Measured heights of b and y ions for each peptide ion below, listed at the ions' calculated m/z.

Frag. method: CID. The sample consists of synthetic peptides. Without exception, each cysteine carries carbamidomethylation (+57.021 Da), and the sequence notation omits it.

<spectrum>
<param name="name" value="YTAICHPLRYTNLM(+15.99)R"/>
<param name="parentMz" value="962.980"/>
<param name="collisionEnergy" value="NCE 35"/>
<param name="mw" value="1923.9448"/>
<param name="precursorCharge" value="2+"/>
<moz>322.15 336.16 422.19 435.24 449.24 485.25 549.28 590.32 609.27 638.32 650.33 658.85 746.33 795.41 813.39 830.92 956.47 969.49 1082.58 1112.57 1179.63 1275.63 1316.69 1376.68 1476.72 1490.72 1589.80 1603.80 1660.84 1750.84</moz>
<abundance>4 6 9 5 2 10 8 12 13 4 17 22 100 3 24 13 31 1 4 33 14 10 6 15 1 18 1 16 5 36</abundance>
<ann>"y2" "b3" "b7²⁺" "y3" "b4" "y7²⁺" "y4" "y9²⁺" "b5" "b10²⁺" "y5" "y10²⁺" "b6" "y12²⁺" "y6" "y13²⁺" "b8" "y7" "y8" "b9" "y9" "b10" "y10" "b11" "y11" "b12" "y12" "b13" "y13" "b14"</ann>
</spectrum>

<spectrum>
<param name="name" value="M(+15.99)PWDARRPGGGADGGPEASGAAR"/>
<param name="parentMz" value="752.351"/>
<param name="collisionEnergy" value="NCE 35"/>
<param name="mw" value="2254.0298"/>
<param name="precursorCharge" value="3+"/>
<moz>231.13 245.10 246.16 266.65 317.19 331.17 374.21 379.69 387.17 408.20 431.17 461.25 465.22 494.23 532.28 542.26 546.20 558.26 570.77 599.28 615.28 617.24 634.80 663.81 692.31 720.83 741.86 758.38 773.34 797.86 815.40 855.42 862.38 872.42 897.90 912.94 929.44 941.42 969.93 987.45 1005.45 1005.98 1026.49 1040.97 1054.50 1058.49 1083.52 1115.51 1140.54 1172.53 1197.56 1229.55 1326.60</moz>
<abundance>1 1 1 1 1 1 1 2 1 1 2 2 4 3 13 2 6 1 26 2 6 4 5 5 100 40 6 3 1 6 2 18 11 85 2 2 2 4 8 6 5 6 2 5 1 1 1 2 2 1 5 1 3</abundance>
<ann>"y5²⁺" "b2" "y2" "y6²⁺" "y3" "y7²⁺" "y4" "y8²⁺" "b6²⁺" "y9²⁺" "b3" "y5" "b7²⁺" "y11²⁺" "y6" "b9²⁺" "b4" "y13²⁺" "b10²⁺" "b11²⁺" "y15²⁺" "b5" "b12²⁺" "y16²⁺" "b13²⁺" "b14²⁺" "y17²⁺" "y8" "b6" "b16²⁺" "y9" "y19²⁺" "b17²⁺" "y10" "b18²⁺" "y20²⁺" "b7" "b19²⁺" "b20²⁺" "y11" "b21²⁺" "y21²⁺" "b8" "b22²⁺" "y22²⁺" "y12" "b9" "y13" "b10" "y14" "b11" "y15" "y16"</ann>
</spectrum>

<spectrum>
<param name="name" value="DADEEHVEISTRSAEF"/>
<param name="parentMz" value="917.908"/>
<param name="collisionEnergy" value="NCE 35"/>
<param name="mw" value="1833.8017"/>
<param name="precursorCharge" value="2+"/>
<moz>295.13 302.10 366.17 431.14 453.20 463.18 520.26 560.18 563.24 569.79 609.30 613.76 638.32 691.81 697.24 702.84 710.35 735.33 767.36 770.85 796.31 797.38 824.88 835.37 860.39 910.46 925.35 1038.44 1039.51 1125.47 1138.57 1226.52 1275.63 1382.62 1404.68 1469.65 1533.72 1540.69 1648.74 1669.73</moz>
<abundance>1 1 2 2 1 1 1 2 1 1 8 1 16 7 32 4 13 9 9 31 47 69 9 100 34 24 18 37 89 6 41 1 21 3 4 1 1 3 1 1</abundance>
<ann>"y2" "b3" "y3" "b4" "y4" "b8²⁺" "y9²⁺" "b5" "b10²⁺" "y10²⁺" "y5" "b11²⁺" "y11²⁺" "b12²⁺" "b6" "y12²⁺" "y6" "b13²⁺" "y13²⁺" "b14²⁺" "b7" "y7" "y14²⁺" "b15²⁺" "y15²⁺" "y8" "b8" "b9" "y9" "b10" "y10" "b11" "y11" "b12" "y12" "b13" "y13" "b14" "y14" "b15"</ann>
</spectrum>

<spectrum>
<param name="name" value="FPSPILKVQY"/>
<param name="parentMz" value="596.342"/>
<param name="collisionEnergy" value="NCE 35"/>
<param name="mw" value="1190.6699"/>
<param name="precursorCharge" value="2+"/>
<moz>182.08 245.13 310.14 325.70 332.16 382.24 392.24 409.21 430.77 441.78 474.28 505.81 522.81 537.30 542.30 650.39 655.38 763.47 783.48 860.52 882.54 947.56 1010.60 1044.61</moz>
<abundance>7 28 8 1 40 5 1 7 45 1 55 39 73 25 12 42 25 16 13 100 16 59 12 3</abundance>
<ann>"y1" "b2" "y2" "y5²⁺" "b3" "y6²⁺" "b7²⁺" "y3" "y7²⁺" "b8²⁺" "y8²⁺" "b9²⁺" "y9²⁺" "y4" "b5" "y5" "b6" "y6" "b7" "y7" "b8" "y8" "b9" "y9"</ann>
</spectrum>

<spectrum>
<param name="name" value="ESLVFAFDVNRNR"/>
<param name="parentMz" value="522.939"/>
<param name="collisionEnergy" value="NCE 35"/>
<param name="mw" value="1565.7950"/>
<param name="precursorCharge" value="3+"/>
<moz>175.12 217.08 223.14 289.16 329.69 330.17 429.23 445.26 559.31 569.79 576.30 619.33 639.83 647.34 658.37 675.87 696.85 719.38 773.40 794.41 909.44 920.47 991.51</moz>
<abundance>1 1 1 1 1 3 2 1 7 100 1 27 1 1 1 14 1 1 1 1 1 1 1</abundance>
<ann>"y1" "b2" "y3²⁺" "y2" "y5²⁺" "b3" "b4" "y3" "y4" "y9²⁺" "b5" "y10²⁺" "b11²⁺" "b6" "y5" "y11²⁺" "b12²⁺" "y12²⁺" "y6" "b7" "b8" "y7" "y8"</ann>
</spectrum>

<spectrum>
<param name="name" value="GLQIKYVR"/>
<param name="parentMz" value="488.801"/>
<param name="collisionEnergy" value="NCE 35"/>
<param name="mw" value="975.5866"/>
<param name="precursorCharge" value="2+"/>
<moz>171.11 175.12 274.19 283.18 299.17 339.72 352.21 403.75 412.26 437.25 460.29 540.35 565.35 678.43 703.41 802.48 806.49</moz>
<abundance>17 10 12 1 65 1 2 38 16 84 12 2 100 98 7 11 31</abundance>
<ann>"b2" "y1" "y2" "y4²⁺" "b3" "y5²⁺" "b6²⁺" "y6²⁺" "b4" "y3" "y7²⁺" "b5" "y4" "y5" "b6" "b7" "y6"</ann>
</spectrum>

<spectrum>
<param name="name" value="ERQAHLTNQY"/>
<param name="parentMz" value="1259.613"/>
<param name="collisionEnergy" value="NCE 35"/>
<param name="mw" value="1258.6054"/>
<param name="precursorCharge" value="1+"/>
<moz>414.21 424.18 485.25 525.23 622.31 638.31 735.39 775.37 836.44 846.41 950.48 974.47 1078.54 1130.57</moz>
<abundance>1 1 2 1 3 1 3 9 2 4 11 4 28 100</abundance>
<ann>"b3" "y3" "b4" "y4" "b5" "y5" "b6" "y6" "b7" "y7" "b8" "y8" "b9" "y9"</ann>
</spectrum>

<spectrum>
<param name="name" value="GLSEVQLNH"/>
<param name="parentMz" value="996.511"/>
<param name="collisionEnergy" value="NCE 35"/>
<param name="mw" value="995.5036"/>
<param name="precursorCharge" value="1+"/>
<moz>383.20 387.19 486.26 511.26 610.33 614.31 727.40 739.37 826.41 841.44 939.49</moz>
<abundance>41 6 23 40 76 31 100 19 65 68 3</abundance>
<ann>"y3" "b4" "b5" "y4" "y5" "b6" "b7" "y6" "y7" "b8" "y8"</ann>
</spectrum>

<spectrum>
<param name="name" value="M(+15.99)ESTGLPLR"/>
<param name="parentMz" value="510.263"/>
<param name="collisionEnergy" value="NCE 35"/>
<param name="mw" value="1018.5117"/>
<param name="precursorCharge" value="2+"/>
<moz>175.12 277.09 278.18 288.20 364.12 372.22 385.26 436.75 465.16 498.34 522.19 555.36 635.27 656.41 732.32 743.44 845.41 872.48</moz>
<abundance>4 40 4 3 14 1 100 2 9 12 2 39 23 42 2 80 3 5</abundance>
<ann>"y1" "b2" "y5²⁺" "y2" "b3" "y7²⁺" "y3" "y8²⁺" "b4" "y4" "b5" "y5" "b6" "y6" "b7" "y7" "b8" "y8"</ann>
</spectrum>

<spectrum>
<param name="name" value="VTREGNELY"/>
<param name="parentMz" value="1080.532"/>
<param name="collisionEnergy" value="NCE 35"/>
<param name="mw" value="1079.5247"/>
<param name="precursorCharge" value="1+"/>
<moz>357.22 424.21 486.27 538.25 543.29 595.27 657.33 724.31 786.37 880.42 899.46 981.46</moz>
<abundance>7 1 8 1 5 3 22 6 100 14 40 6</abundance>
<ann>"b3" "y3" "b4" "y4" "b5" "y5" "b6" "y6" "b7" "y7" "b8" "y8"</ann>
</spectrum>